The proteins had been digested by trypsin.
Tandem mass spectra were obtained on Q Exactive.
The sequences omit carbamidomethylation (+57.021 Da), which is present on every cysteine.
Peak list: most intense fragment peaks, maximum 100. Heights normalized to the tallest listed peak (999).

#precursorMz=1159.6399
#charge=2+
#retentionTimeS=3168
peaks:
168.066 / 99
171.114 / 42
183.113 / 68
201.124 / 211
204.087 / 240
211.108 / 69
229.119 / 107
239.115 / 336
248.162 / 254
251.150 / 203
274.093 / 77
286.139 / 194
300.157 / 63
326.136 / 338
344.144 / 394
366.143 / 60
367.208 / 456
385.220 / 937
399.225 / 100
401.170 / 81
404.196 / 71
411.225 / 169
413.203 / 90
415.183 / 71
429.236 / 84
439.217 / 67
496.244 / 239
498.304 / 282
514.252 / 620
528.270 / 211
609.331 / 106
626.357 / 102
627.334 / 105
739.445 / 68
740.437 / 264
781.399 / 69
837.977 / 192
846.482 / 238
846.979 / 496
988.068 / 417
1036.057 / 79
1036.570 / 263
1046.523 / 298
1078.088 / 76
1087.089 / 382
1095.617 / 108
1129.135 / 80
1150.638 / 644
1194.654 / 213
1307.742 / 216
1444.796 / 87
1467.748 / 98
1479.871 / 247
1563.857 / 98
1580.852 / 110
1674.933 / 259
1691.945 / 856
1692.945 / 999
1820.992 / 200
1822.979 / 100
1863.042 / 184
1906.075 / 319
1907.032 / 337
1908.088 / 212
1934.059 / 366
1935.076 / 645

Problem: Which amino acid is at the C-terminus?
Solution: Lysine [K].

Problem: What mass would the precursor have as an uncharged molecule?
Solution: Evaluating 2 × (m/z − 1.00728) gives 2317.265 Da.

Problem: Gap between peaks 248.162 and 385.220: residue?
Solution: Gap of 137.058 observed, consistent with residue mass 137.059 for histidine (H).

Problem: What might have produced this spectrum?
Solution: {"EVDIGIPDATGRLEILQIHTK": "99%"}

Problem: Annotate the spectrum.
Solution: 171.114 IG internal, 201.124 a2, 211.108 b2-18, 229.119 b2, 239.115 HT internal, 248.162 y2, 251.150 IH internal, 286.139 DIG internal, 326.136 b3-18, 344.144 b3, 367.208 y3-18, 385.220 y3, 399.225 DIGI internal, 439.217 b4-18, 496.244 b5-18, 498.304 y4, 514.252 b5, 609.331 b6-18, 626.357 y5, 627.334 b6, 739.445 y6, 740.437 y13^2, 837.977 y15-17^2, 846.482 y15^2, 988.068 y18^2, 1036.057 b19^2, 1036.570 y19-18^2, 1078.088 b20-17^2, 1150.638 prec-18^2, 1479.871 y13, 1674.933 b16-18, 1691.945 y15, 1692.945 b16, 1820.992 b17, 1906.075 a18, 1934.059 b18, 1935.076 b18 isotope

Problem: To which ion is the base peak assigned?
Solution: m/z 1692.945 is assigned as b16, that is, the first 16 residues (EVDIGIPDATGRLEIL), charge 1+.

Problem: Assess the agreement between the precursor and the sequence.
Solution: The computed m/z is 1159.6394; the error is therefore +0.5 ppm.

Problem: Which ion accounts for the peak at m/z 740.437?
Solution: Identity of m/z 740.437: y13^2 - the last 13 residues (ATGRLEILQIHTK), charge 2+.